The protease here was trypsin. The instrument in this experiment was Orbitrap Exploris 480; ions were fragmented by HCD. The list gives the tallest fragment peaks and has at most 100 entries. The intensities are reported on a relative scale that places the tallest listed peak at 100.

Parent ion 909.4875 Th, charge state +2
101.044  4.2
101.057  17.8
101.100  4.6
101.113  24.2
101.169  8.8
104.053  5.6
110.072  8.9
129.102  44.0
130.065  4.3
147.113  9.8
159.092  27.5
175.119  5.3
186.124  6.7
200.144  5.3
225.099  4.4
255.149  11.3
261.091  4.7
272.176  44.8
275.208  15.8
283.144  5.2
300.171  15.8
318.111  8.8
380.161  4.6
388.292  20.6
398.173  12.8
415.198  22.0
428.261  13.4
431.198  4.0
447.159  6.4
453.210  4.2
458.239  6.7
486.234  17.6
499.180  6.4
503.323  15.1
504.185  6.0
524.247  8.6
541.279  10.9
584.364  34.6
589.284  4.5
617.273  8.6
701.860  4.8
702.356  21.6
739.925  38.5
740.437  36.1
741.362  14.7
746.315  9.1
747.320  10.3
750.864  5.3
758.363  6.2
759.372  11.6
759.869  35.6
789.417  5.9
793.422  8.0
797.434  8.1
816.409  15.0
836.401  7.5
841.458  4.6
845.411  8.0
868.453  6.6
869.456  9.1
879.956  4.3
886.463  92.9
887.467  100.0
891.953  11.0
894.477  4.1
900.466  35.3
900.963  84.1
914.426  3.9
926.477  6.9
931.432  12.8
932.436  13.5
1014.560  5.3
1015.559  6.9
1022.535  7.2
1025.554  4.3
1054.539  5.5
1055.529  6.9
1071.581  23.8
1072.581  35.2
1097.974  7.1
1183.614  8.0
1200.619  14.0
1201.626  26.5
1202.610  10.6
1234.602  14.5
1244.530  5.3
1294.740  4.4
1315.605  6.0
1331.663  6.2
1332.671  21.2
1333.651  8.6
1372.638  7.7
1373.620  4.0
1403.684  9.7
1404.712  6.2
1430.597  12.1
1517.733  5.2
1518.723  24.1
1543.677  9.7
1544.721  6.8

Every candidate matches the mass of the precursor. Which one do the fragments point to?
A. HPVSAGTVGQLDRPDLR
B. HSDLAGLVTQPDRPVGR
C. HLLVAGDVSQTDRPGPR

B. Ion matches (b and y): 1 for A, 14 for B and 3 for C.

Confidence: confident, 99%
Peak identities: 110.072 H immonium, 175.119 y1, 225.099 b2, 428.261 y4, 453.210 b4, 524.247 b5, 584.364 y5, 739.925 y14^2+, 793.422 b8, 797.434 y15^2+, 894.477 b9, 900.466 prec-18^2+, 900.963 prec-17^2+, 1022.535 b10, 1025.554 y9, 1234.602 b12, 1294.740 y12
Further peaks fit a co-eluting peptide: WLDAMEGKPGNDDLKK, 2+, precursor 908.95. Ions: 147.113 y1, 275.208 y2, 300.171 b2, 388.292 y3, 415.198 b3, 486.234 b4, 503.323 y4, 617.273 b5, 746.315 b6, 789.417 y7, 886.463 y8, 931.432 b8, 1014.560 y9, 1071.581 y10, 1200.619 y11, 1331.663 y12, 1517.733 y14